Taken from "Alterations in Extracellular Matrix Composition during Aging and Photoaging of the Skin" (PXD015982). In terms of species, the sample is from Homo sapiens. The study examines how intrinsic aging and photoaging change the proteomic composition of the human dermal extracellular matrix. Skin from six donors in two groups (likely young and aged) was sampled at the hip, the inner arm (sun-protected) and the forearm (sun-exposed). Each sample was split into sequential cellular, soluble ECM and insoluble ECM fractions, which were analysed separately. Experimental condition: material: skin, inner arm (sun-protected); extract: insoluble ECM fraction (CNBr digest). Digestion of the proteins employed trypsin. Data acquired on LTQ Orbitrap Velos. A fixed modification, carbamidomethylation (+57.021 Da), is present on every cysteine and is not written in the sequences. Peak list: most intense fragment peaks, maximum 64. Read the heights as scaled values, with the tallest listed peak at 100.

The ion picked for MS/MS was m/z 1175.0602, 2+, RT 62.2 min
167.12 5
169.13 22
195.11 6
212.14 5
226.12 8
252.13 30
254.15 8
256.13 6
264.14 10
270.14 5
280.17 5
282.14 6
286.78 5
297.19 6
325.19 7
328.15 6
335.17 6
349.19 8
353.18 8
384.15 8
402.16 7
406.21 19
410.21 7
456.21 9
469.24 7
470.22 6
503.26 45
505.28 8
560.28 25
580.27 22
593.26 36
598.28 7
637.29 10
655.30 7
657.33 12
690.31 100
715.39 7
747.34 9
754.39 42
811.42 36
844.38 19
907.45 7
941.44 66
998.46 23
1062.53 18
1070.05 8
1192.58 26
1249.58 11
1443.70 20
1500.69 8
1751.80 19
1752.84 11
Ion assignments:
- PP-28 internal, 167.12
- PP internal, 195.11
- AGP internal, 226.12
- GPP internal, 252.13
- GPV internal, 254.15
- PSA internal, 256.13
- PPS-18 internal, 264.14
- PPS internal, 282.14
- AGPV internal, 325.19
- PPGP internal, 349.19
- PPSA internal, 353.18
- b(5)-18, 384.15
- b(5), 402.16
- PGPPG internal, 406.21
- PPGPPG internal, 503.26
- PVGPPG internal, 505.28
- b(7)-18, 580.27
- y(6), 593.26
- b(7), 598.28
- b(8)-18, 637.29
- b(8), 655.30
- y(7), 690.31
- y(8), 747.34
- y(9), 844.38
- y(10), 941.44
- y(11), 998.46
- y(13), 1192.58
- y(14), 1249.58
- y(16), 1443.70
- y(17), 1500.69
Leading candidate: TGDAGPVGPPGPPGPPGPPGPPSAGFD
Est. probability: 0.99
Other possibilities: none found
Calculated monoisotopic mass: 2348.1073 Da
Error: -0.6 ppm
Protein: Collagen alpha-1(I) chain (COL1A1, P02452)
Protein positions: 1171-1197
Observed mass: 2348.106 Da
Termini: one end was not made by the enzyme